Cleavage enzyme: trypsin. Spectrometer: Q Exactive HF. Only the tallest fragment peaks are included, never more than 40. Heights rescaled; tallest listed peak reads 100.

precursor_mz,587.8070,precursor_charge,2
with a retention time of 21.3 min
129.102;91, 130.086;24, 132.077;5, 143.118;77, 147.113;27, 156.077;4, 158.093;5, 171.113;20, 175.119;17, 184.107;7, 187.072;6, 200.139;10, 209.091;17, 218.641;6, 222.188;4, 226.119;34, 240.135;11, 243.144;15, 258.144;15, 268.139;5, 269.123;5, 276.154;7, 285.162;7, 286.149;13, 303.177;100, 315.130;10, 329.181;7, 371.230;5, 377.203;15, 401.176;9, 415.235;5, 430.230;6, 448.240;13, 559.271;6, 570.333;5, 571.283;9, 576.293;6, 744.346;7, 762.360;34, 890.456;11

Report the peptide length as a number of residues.
It contains 11 residues.

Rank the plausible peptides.
GINKGEQATEK
Match confidence: almost certain, 99%
Runners-up: none in contention

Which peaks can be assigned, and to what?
{"129.102": "y(1)-H2O", "130.086": "y(1)-NH3", "143.118": "a(2)", "147.113": "y(1)", "171.113": "b(2)", "258.144": "y(2)-H2O", "276.154": "y(2)", "315.130": "int(GEQ)", "377.203": "y(3)", "430.230": "y(4)-H2O", "448.240": "y(4)", "559.271": "y(5)-NH3", "576.293": "y(5)", "744.346": "y(7)-H2O", "762.360": "y(7)", "890.456": "y(8)"}

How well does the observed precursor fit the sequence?
That is an error of +0.4 ppm, since the calculated m/z is 587.8068.

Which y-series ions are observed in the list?
y1, y2, y3, y4, y5, y7 and y8.

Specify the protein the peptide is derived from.
LEA domain protein (IFM46972_05062, A0A8H3NNK2, Aspergillus udagawae), residues 64 to 74; it is shared, with other genes numbering 3.

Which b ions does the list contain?
b2.